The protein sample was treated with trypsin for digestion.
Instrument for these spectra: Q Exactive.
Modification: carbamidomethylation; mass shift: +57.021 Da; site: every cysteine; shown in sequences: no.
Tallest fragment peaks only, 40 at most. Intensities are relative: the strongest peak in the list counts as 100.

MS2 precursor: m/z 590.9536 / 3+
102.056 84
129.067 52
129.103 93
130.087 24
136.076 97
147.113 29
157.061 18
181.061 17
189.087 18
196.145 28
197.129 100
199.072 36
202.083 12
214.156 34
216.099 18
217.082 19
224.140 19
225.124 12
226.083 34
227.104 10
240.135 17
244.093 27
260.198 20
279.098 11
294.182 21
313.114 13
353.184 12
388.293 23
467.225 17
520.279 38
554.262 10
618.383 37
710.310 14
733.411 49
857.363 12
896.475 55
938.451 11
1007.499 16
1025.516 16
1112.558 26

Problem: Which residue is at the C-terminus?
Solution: K, that is, lysine.

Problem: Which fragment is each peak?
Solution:
ion	m/z
immonium Y	136.08
y1-H2O	129.10
immonium E	102.06
y7	896.48
y6	733.41
y5	618.38
SE-H2O internal	199.07
EN-H2O internal	226.08
a2	214.16
y1	147.11
EN internal	244.09
y9	1112.56
y1-NH3	130.09
y3	388.29
y2	260.20
SE internal	217.08
b2-H2O	224.14
SE-CO internal	189.09
EN-CO internal	216.10
b4-H2O	467.23
y8-H2O	1007.50
y8	1025.52
b2-NH3	225.12
b8-H2O	857.36
NS internal	202.08
b3-H2O	353.18
YD internal	279.10
b5-H2O	554.26

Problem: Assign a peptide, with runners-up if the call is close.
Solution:
#1 QIENSSSEYDTEKLK (very high)

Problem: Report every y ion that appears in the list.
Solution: y1, y2, y3, y5, y6, y7, y8 and y9.

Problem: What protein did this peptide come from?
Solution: Chaperonin GroEL (groEL, A0AA87TFM2, Treponema medium), residues 351 to 365.